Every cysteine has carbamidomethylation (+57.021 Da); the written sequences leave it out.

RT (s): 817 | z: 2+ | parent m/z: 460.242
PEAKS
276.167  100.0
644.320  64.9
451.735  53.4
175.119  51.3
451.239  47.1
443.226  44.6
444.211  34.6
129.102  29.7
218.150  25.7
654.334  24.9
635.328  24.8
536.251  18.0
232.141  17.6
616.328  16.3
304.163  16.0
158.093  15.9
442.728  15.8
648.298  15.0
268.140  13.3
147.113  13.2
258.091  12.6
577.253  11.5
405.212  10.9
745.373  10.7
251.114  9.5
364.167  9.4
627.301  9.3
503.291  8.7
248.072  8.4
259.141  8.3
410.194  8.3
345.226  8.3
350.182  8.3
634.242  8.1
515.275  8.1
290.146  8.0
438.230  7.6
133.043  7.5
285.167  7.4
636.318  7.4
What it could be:
- QRVMETR 99%
Mods: none; Molecular formula: C36H66N14O12S; Share of listed intensity explained: 56%; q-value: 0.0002; Neutral mass: 918.469 Da
Peak labels: 158.093 y1-NH3+, 175.119 y1+, 259.141 y2-NH3+, 268.140 b2-NH3+, 276.167 y2+, 285.167 b2+, 405.212 y3+, 451.239 parent-H2O++, 451.735 parent-NH3++, 515.275 b4+, 536.251 y4+, 616.328 a5+, 627.301 b5-NH3+, 635.328 y5+, 644.320 b5+, 745.373 b6+

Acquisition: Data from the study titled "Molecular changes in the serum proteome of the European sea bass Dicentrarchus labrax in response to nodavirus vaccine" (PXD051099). Species of origin: Dicentrarchus labrax. Recorded for this sample: material: blood serum. The digesting enzyme was trypsin. Spectra were acquired on Orbitrap Exploris 480.